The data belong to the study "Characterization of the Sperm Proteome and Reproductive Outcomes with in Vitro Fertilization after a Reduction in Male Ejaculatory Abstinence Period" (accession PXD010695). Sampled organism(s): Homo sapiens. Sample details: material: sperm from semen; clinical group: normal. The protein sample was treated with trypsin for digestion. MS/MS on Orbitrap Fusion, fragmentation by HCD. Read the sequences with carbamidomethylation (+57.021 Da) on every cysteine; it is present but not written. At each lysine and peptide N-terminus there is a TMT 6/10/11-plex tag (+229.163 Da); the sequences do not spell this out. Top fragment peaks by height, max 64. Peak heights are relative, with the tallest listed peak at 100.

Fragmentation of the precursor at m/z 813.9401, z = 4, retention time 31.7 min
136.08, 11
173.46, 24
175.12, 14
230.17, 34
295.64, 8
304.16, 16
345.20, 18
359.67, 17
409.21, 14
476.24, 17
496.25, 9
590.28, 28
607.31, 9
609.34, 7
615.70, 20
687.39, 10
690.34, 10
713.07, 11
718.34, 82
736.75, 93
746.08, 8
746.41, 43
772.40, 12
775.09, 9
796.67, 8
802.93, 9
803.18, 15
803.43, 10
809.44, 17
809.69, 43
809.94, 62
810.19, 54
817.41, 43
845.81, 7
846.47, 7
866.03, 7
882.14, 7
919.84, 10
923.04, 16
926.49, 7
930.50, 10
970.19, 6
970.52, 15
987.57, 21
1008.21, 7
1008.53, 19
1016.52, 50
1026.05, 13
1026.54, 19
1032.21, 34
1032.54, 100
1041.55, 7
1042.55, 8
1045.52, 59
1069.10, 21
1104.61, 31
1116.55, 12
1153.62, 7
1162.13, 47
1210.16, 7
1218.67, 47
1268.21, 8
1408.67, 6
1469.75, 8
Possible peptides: {"DMNQVLDAYENKKPFYLYTGR": "secure"}
Mods: only the fixed ones; Elemental formula: C140[13C]12H233N32[15N]3O41S; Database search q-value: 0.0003; Source protein: Tryptophan--tRNA ligase, cytoplasmic (WARS1, P23381); Location: 142-162; Neutral mass: 3251.731 Da
Marked peaks: 736.75 = y14^3+ | 718.34 = b4 | 809.94 = precursor-NH3^4+ isotope | 1045.52 = b7 | 810.19 = precursor-NH3^4+ 2nd isotope | 1016.52 = y8 | 1218.67 = y16^2+ | 1162.13 = y15^2+ | 809.69 = precursor-NH3^4+ | 746.41 = b13^3+ | 817.41 = b5 | 230.17 = cleaved tag | 1104.61 = y14^2+ | 590.28 = b3 | 987.57 = y12^2+ | 1069.10 = y13^2+ | 615.70 = y11^3+ | 345.20 = b1 | 809.44 = precursor-H2O^4+ | 476.24 = b2 | 923.04 = y11^2+ | 970.52 = y20^3+ isotope | 175.12 = y1 | 772.40 = y6 | 1116.55 = b8 | 136.08 = immonium Y | 713.07 = y13^3+ | 930.50 = b6 | 919.84 = b17^3+ | 690.34 = a4 | 687.39 = y9^2+ | 496.25 = y4 | 775.09 = y15^3+ | 1268.21 = y17^2+ | 1153.62 = y15-NH3^2+ | 1210.16 = y16-NH3^2+ | 609.34 = y5 | 866.03 = y10^2+ | 845.81 = y17^3+ | 882.14 = b16^3+ | 970.19 = y20^3+ | 1408.67 = b10